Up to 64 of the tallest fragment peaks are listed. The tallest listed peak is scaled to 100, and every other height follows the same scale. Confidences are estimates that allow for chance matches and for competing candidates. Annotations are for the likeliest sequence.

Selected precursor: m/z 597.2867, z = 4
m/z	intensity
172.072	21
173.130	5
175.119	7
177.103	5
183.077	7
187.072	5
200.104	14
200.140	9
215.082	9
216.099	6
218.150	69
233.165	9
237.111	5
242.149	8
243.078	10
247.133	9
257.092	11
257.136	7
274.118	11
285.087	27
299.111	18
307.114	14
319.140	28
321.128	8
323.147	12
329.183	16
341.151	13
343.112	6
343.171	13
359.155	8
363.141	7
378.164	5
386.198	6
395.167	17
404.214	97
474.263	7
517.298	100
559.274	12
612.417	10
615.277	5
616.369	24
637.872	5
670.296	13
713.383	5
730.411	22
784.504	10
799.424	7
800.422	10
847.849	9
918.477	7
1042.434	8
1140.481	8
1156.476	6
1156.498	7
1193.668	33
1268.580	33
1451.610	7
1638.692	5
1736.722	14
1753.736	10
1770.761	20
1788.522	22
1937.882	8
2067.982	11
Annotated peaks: 172.072 is b2+, 187.072 is internal GE, 200.140 is y2-H2O+, 216.099 is internal QS, 218.150 is y2+, 242.149 is internal IQ, 319.140 is b3+, 329.183 is y3-H2O+, 386.198 is y4-H2O+, 395.167 is internal LKD(k), 404.214 is y4+, 517.298 is y5+, 615.277 is internal PSQSTN, 616.369 is y6+, 713.383 is y7-NH3+, 730.411 is y7+, 918.477 is y9+, 1156.498 is b10+, 1451.610 is b13-NH3+, 1638.692 is b15-H2O+, 1753.736 is b16-NH3+, 1770.761 is b16+, 1937.882 is y18-NH3+, 2067.982 is y19+
Possible peptides:
  NGFIQSLKDDPSQSTNVLGEAK, carrying a potassium ion in place of a proton (+37.956 Da) at an undetermined site | 0.40
  none of these | 0.60
Precursor neutral mass: 2385.118 Da

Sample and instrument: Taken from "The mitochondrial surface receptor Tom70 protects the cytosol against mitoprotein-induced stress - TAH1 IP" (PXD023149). Species of origin: Saccharomyces cerevisiae. Recorded for this sample: material: cell lysate; extract: GFP-Trap immunoprecipitate. Peptides were produced with trypsin as the protease. For these measurements the instrument was Q Exactive HF. Fragments with a clear isotope pattern were recalculated as singly charged ions.